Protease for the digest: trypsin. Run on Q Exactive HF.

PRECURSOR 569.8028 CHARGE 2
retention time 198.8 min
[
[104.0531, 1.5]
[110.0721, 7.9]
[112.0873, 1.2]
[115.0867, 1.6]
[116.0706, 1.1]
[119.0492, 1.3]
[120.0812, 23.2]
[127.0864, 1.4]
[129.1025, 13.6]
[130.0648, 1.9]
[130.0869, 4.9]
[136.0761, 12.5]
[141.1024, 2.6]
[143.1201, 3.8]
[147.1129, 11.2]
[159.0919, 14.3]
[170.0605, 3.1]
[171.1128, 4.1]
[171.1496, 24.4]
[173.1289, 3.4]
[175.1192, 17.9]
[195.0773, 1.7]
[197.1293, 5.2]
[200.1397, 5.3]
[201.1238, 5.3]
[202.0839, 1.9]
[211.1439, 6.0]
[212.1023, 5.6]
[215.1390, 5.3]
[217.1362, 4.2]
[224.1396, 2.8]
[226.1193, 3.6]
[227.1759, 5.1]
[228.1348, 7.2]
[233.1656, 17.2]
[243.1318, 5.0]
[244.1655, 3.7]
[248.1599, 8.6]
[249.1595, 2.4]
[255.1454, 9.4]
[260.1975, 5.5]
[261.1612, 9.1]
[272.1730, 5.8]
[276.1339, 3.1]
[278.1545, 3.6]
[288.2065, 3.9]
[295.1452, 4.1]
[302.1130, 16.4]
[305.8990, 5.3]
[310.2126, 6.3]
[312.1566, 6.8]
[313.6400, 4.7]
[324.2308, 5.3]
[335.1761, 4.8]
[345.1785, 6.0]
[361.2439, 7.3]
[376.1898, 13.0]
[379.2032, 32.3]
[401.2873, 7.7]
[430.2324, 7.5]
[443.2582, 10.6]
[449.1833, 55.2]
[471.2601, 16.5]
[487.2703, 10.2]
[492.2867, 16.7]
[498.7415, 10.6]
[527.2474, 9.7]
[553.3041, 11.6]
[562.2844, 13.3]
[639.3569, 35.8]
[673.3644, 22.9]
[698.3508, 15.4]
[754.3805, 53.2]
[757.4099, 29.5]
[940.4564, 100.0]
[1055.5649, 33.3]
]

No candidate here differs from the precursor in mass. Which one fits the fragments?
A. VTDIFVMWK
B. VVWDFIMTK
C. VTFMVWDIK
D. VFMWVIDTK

Selected: B, VVWDFIMTK.

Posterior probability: 0.99
Ions assigned:
147.1129 → y(1)
248.1599 → y(2)
379.2032 → y(3)
492.2867 → y(4)
639.3569 → y(5)
754.3805 → y(6)
940.4564 → y(7)
129.1025 → y(1)-H2O
130.0869 → y(1)-NH3
171.1496 → a(2)
376.1898 → int. DFI
449.1833 → int. WDF
104.0531 → immonium M
120.0812 → immonium F
159.0919 → immonium W